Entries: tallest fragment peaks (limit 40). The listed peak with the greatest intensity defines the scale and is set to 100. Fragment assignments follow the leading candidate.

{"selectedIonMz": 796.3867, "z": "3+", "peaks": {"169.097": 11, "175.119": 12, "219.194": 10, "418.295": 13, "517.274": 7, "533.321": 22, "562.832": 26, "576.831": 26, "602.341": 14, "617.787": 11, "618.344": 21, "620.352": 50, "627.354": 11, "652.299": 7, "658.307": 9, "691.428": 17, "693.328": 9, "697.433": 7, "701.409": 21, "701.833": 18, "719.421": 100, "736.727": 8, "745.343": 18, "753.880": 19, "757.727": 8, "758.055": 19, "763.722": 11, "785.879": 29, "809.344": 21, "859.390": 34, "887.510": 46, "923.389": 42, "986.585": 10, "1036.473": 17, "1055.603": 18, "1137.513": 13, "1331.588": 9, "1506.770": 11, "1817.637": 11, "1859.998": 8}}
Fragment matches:
- int. PA, 169.10
- y1, 175.12
- b1, 418.30
- b2, 533.32
- b3-H2O, 602.34
- y11++, 617.79
- b3, 620.35
- y12-H3PO4++, 652.30
- y6-CH4SO, 658.31
- a4, 691.43
- b4-H2O, 701.41
- y13-H3PO4++, 701.83
- b4, 719.42
- y7-CH4SO, 745.34
- p-H3PO4+++, 763.72
- y15-H3PO4++, 785.88
- y7, 809.34
- y8-CH4SO, 859.39
- b6, 887.51
- y8, 923.39
- b7, 986.59
- y9, 1036.47
- b8-H3PO4, 1055.60
- y10, 1137.51
Proposed peptide: [iTRAQ8plex]-IDSVPAVS[Phospho]PTLNSEM[Oxidation]AAER (almost certain, 99%)
Formula: C90[13C]7H164N26[15N]O38PS; Calculated monoisotopic mass: 2386.1394 Da; Mass error: -0.5 ppm; Intensity explained: 73%; Bonds covered: 12 of 18; Measured neutral mass: 2386.138 Da; Stretches of unproven order: P5-A6, S13-E18

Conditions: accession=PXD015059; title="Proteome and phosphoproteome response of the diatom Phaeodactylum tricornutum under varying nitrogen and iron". The sample comes from Phaeodactylum tricornutum. Sample conditions: material: cells; fraction: fraction 1. Analysis was carried out on LTQ Orbitrap Velos.